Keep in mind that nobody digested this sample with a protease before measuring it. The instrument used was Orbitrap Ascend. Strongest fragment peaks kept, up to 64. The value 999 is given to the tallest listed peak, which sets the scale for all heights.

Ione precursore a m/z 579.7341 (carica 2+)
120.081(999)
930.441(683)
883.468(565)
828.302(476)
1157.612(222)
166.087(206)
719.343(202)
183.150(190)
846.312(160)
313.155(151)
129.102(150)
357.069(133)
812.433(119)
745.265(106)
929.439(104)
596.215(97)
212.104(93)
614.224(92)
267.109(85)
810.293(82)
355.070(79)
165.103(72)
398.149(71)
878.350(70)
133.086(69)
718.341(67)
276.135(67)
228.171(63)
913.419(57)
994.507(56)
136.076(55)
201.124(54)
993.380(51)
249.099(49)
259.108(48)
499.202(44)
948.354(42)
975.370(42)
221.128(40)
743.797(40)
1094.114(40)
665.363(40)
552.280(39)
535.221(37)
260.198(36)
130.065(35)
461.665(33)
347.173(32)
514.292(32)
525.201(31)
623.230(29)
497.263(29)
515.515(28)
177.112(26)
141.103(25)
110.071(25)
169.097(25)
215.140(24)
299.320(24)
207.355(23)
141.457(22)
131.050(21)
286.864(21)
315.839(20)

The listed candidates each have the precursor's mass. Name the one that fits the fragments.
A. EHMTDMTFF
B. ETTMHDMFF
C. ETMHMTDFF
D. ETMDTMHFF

Result: A, EHMTDMTFF.

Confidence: firm, 99%
Marked peaks: 110.071 = imm. H | 120.081 = imm. F | 166.087 = y1 | 249.099 = b2-H2O | 267.109 = b2 | 313.155 = y2 | 398.149 = b3 | 499.202 = b4 | 596.215 = b5-H2O | 614.224 = b5 | 745.265 = b6 | 828.302 = b7-H2O | 846.312 = b7 | 975.370 = b8-H2O | 993.380 = b8